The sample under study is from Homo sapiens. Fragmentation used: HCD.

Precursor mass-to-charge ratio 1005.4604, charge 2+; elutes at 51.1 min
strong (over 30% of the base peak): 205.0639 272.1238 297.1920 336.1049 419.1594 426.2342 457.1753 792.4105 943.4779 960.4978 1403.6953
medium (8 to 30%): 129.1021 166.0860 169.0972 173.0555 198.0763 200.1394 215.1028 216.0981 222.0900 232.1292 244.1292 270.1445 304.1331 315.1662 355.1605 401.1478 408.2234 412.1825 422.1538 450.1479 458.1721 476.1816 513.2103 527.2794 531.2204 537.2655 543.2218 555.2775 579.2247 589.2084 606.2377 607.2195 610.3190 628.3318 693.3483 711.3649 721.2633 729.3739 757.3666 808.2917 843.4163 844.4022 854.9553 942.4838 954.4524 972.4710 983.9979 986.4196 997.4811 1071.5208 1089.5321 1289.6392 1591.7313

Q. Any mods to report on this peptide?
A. Modified: yes (oxidation on M4).

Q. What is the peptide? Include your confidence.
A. DGVM(ox)GMNSIEPAKETTTNV
Chance of being right: 99%
Alternative assignments: none in contention

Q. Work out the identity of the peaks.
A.
internal PA: 169.0972
b2: 173.0555
internal AK: 200.1394
internal M(ox)G: 205.0639
y2-NH3: 215.1028
internal TN: 216.0981
y2: 232.1292
a3: 244.1292
b3: 272.1238
internal PAK: 297.1920
internal GVM(ox): 304.1331
y3-H2O: 315.1662
internal M(ox)GM: 336.1049
b4-CH4SO: 355.1605
b4-H2O: 401.1478
b5-CH4SO: 412.1825
b4: 419.1594
internal EPAK: 426.2342
internal M(ox)GMN: 450.1479
b5-H2O: 458.1721
b5: 476.1816
internal PAKET: 527.2794
b6-CH4SO: 543.2218
a6: 579.2247
b6-H2O: 589.2084
b6: 607.2195
internal PAKETT: 628.3318
y13-H2O^2: 693.3483
b7: 721.2633
y7: 792.4105
b8: 808.2917
y9-H2O: 942.4838
y9-NH3: 943.4779
y9: 960.4978
b10-CH4SO: 986.4196
y10-H2O: 1071.5208
y10: 1089.5321
y13: 1403.6953